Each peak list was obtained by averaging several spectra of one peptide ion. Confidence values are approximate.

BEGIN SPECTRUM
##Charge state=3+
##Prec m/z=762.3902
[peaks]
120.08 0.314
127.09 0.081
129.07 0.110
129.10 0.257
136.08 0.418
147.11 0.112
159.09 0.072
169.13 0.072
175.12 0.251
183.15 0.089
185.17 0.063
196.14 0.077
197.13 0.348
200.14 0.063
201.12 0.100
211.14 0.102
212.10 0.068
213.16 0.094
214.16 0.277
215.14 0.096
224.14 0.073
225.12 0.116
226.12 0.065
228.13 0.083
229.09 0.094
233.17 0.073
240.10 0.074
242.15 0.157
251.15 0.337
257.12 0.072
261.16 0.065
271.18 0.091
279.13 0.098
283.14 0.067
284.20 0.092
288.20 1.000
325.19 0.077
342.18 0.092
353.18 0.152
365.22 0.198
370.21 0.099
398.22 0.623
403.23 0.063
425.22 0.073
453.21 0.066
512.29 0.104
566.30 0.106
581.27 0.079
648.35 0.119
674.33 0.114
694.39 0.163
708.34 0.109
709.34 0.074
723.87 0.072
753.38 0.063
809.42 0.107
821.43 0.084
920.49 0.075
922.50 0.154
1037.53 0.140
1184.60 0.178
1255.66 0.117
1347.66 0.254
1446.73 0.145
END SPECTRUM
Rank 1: QLQQNNIVYFDLDKYDIR
Probability: 99%
Alternative assignments: none
Chemical formula: C103H157N27O32; Calculated monoisotopic mass: 2284.1488 Da; Bonds covered: 13 of 17; Species: Escherichia coli
Explained peaks: 288.20 y2; 136.08 immonium Y; 120.08 immonium F; 214.16 a2; 1347.66 y10; 175.12 y1; 1184.60 y9; 694.39 y5; 242.15 b2; 922.50 y7; 353.18 b3-NH3; 1446.73 y11; 1037.53 y8; 225.12 b2-NH3; 674.33 y10++; 708.34 b6-H2O; 809.42 y6; 566.30 y4; 370.21 b3; 213.16 internal IV; 229.09 internal NN; 342.18 internal NNI; 271.18 y2-NH3; 821.43 b7-H2O; 228.13 internal NI; 920.49 b8-H2O; 709.34 b6-H2O iso1; 224.14 b2-H2O; 723.87 y11++; 257.12 internal QQ; 185.17 internal IV-CO; 403.23 y3; 200.14 internal NI-CO

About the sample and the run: The material is from Escherichia coli. The fragmentation method was HCD.